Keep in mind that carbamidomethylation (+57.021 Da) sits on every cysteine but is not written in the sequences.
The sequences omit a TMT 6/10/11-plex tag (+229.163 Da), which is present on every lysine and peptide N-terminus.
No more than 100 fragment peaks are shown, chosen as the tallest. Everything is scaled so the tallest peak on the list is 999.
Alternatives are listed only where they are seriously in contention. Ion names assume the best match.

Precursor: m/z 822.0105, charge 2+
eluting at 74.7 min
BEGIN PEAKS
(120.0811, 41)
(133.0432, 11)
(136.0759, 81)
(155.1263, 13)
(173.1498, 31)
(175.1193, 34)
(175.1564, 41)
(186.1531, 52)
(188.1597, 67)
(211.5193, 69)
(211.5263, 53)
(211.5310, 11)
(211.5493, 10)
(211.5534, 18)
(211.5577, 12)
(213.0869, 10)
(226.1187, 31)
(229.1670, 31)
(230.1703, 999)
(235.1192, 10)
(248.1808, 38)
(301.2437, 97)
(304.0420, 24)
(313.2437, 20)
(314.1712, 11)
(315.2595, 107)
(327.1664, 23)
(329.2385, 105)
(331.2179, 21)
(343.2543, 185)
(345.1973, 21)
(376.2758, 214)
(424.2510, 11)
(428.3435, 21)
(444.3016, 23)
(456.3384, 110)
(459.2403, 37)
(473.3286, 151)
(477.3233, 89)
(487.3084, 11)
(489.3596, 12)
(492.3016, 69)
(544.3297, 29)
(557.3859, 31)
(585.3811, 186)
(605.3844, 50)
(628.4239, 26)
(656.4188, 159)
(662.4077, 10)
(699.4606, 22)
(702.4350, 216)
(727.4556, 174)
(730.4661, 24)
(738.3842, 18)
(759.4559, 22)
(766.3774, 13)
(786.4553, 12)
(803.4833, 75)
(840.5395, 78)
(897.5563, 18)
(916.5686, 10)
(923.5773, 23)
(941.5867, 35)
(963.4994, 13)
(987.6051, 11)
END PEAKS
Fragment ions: 376.2758 (y1+ +K); 477.3233 (y2+ +T); 605.3844 (y3+ +Q); 702.4350 (y4+ +P); 803.4833 (y5+ +T); 916.5686 (y6+ +I); 987.6051 (y7+ +A); 343.2543 (b1+ +L); 456.3384 (b2+ +L); 585.3811 (b3+ +E); 656.4188 (b4+ +A); 727.4556 (b5+ +A); 840.5395 (b6+ +I); 941.5867 (b7+ +T); 786.4553 (y5-NH3+); 923.5773 (b7-H2O+); 315.2595 (a1+); 428.3435 (a2+); 557.3859 (a3+); 628.4239 (a4+); 699.4606 (a5+); 226.1187 (PQ internal); 314.1712 (LEA internal); 327.1664 (TPQ internal); 230.1703 (whole tag)
Best candidate: LLEAAITPQTK
Reliability: 99%
Competing matches: none close
Molecular formula: C69[13C]8H133N15[15N]2O21
Precursor mass error: -0.4 ppm
Matched intensity: 68%
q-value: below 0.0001
Protein: Cystathionine gamma-lyase (Cth, Q8VCN5)
Residues: 141-151
Order not shown by the fragments: none

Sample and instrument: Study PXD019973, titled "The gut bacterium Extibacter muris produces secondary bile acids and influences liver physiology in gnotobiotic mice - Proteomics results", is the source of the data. The analysed material came from Mus musculus. Sample conditions: material: liver. The protease used was trypsin. Source instrument: Q Exactive HF.